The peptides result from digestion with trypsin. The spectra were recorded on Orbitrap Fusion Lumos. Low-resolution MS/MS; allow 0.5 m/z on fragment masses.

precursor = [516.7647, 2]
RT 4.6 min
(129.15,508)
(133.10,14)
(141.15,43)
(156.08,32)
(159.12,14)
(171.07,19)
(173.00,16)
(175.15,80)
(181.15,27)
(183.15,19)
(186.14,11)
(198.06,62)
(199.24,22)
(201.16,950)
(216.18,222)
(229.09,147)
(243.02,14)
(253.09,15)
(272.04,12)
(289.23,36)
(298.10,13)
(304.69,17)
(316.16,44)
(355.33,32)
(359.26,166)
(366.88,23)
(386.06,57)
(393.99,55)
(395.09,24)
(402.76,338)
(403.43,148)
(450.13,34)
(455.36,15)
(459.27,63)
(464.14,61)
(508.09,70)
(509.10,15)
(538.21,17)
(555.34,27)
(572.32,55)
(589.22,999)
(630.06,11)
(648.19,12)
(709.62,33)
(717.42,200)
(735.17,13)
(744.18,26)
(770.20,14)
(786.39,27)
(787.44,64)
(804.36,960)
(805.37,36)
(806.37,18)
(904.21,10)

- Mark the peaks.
  175.15 y1 +R, 289.23 y2 +N, 403.43 y3 +N, 589.22 y4 +W, 717.42 y5 +K, 359.26 y5^2, 804.36 y6 +S, 402.76 y6^2, 459.27 y7^2 +I, 229.09 b2 +DI, 316.16 b3 +S, 744.18 b6 +KWN, 386.06 y3-NH3, 572.32 y4-NH3, 786.39 y6-H2O, 787.44 y6-NH3, 201.16 a2, 805.37 y6+i

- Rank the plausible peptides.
  DISKWNNR [99%]